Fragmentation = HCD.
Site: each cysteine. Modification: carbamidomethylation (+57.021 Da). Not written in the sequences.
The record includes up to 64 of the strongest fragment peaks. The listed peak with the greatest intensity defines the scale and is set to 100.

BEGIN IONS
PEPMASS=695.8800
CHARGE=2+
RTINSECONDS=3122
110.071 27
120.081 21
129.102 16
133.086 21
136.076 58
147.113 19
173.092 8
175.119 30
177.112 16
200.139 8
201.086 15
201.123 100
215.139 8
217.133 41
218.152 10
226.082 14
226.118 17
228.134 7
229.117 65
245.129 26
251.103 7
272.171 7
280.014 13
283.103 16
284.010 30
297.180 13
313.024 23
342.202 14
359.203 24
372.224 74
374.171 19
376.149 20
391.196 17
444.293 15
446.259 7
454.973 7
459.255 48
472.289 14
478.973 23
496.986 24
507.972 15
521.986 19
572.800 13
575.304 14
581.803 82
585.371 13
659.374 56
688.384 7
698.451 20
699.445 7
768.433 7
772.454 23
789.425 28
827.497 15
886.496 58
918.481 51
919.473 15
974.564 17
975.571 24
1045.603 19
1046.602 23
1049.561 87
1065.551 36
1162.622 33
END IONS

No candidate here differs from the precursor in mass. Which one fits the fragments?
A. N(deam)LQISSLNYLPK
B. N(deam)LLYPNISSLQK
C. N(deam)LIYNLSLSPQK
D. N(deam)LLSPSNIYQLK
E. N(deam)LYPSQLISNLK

N(deam)LIYNLSLSPQK, listed as C. Tally of matched b and y ions: 2 for A, 5 for B, 9 for C, 4 for D and 2 for E.

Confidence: very strong, 99%
Annotation: 201.12: a(2), 1049.56: y(9), 372.22: y(3), 229.12: b(2), 136.08: Imm-Y, 886.50: y(8), 659.37: y(6), 459.26: y(4), 772.45: y(7), 147.11: y(1), 391.20: int(IYN), 129.10: y(1)-H2O, 342.20: b(3)